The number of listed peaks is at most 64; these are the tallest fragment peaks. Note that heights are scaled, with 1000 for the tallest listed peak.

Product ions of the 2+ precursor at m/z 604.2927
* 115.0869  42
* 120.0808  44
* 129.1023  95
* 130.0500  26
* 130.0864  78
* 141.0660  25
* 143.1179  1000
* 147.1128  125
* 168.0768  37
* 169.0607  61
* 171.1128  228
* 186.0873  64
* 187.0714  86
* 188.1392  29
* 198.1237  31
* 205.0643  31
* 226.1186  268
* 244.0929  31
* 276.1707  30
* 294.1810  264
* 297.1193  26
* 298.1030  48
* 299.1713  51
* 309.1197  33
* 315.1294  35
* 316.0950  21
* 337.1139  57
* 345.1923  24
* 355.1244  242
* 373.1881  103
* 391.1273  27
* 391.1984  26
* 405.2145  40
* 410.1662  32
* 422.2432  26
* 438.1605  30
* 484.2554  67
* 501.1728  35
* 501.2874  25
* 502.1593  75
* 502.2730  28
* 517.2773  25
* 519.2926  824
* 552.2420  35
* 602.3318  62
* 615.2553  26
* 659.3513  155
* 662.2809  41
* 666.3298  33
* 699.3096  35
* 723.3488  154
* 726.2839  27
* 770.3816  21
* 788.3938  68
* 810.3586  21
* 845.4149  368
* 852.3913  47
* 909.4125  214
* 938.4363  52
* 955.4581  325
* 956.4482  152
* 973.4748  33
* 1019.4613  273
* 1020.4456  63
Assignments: [(147.1128, "y1"), (294.1810, "y2"), (422.2432, "y3"), (519.2926, "y4"), (666.3298, "y5"), (723.3488, "y6"), (852.3913, "y7"), (909.4125, "y8"), (171.1128, "b2"), (299.1713, "b3"), (129.1023, "y1-H2O"), (130.0864, "y1-NH3"), (276.1707, "y2-H2O"), (405.2145, "y3-NH3"), (602.3318, "y5-CH4SO"), (659.3513, "y6-CH4SO"), (788.3938, "y7-CH4SO"), (845.4149, "y8-CH4SO"), (973.4748, "y9-CH4SO"), (1019.4613, "y9-H2O"), (1020.4456, "y9-NH3"), (143.1179, "a2"), (169.0607, "int GE-H2O"), (186.0873, "int QG"), (187.0714, "int GE"), (198.1237, "int PQ-CO"), (205.0643, "int GM[+15.9949]"), (226.1186, "int PQ"), (244.0929, "int GEG"), (297.1193, "int QGE-H2O"), (315.1294, "int QGE"), (373.1881, "int PQF"), (391.1273, "int GEGM[+15.9949]"), (120.0808, "immonium F")]
Candidates:
1) GIQGEGM[+15.9949]PQFK 0.99
Modifications: oxidation on M7
Chemical formula: C52H82N14O17S
Cleavages seen: 9 of 10
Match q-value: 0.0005
Taxon: Spodoptera frugiperda
Observed mass: 1206.571 Da
Residues the ladder does not order: G1-I2

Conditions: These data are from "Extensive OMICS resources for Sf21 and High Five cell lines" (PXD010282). The study covers Spodoptera frugiperda and Trichoplusia ni. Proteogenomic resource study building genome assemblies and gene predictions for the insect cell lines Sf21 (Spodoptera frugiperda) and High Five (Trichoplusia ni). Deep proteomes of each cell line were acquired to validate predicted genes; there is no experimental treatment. Conditions of this sample: strain: Sf21; material: cells; extract: tryptic peptides, high pH reversed-phase prefractionated; method: MaxQuant Andromeda peak list, HCD FTMS. Digest: trypsin. These are deconvoluted peaks, so an ion of higher charge, the precursor included, can appear at its 1+ m/z.